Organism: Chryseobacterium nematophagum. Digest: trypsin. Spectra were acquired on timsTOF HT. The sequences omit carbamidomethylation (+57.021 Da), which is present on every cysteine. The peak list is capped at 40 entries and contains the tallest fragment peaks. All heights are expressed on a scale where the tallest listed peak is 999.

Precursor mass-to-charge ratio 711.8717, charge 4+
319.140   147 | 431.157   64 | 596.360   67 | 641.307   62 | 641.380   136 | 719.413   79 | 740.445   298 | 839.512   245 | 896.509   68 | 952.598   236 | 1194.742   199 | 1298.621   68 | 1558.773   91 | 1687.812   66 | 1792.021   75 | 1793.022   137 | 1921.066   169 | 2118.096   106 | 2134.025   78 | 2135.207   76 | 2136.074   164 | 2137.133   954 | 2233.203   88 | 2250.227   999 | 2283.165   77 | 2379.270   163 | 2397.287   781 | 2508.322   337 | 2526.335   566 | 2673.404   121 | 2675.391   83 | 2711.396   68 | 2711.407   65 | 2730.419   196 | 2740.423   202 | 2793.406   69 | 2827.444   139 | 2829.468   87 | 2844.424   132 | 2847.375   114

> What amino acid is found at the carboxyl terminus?
That is lysine (K).

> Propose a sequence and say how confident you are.
* NGFEFISEEPKEGADNKLVVFLHPK [99%]

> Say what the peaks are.
2250.227 (y(20)+), 2137.133 (y(19)+), 2397.287 (y(21)+), 2526.335 (y(22)+), 2508.322 (y(22)-H2O+), 740.445 (y(6)+), 839.512 (y(7)+), 952.598 (y(8)+), 1194.742 (y(10)+), 2730.419 (y(24)+), 1921.066 (y(17)+), 2379.270 (y(21)-H2O+), 319.140 (b(3)+), 1793.022 (y(16)+ isotope), 641.380 (y(5)+), 2673.404 (y(23)+), 2233.203 (y(20)-NH3+), 719.413 (y(13)++), 1792.021 (y(16)+), 896.509 (y(16)++), 431.157 (b(4)-NH3+)

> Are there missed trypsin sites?
The peptide has 2, after K11 and K17.

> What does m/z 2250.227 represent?
m/z 2250.227 is y(20)+: the last 20 residues (ISEEPKEGADNKLVVFLHPK), charge 1+.

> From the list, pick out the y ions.
y5, y6, y7, y8, y10, y13, y16, y17, y19, y20, y21, y22, y23 and y24.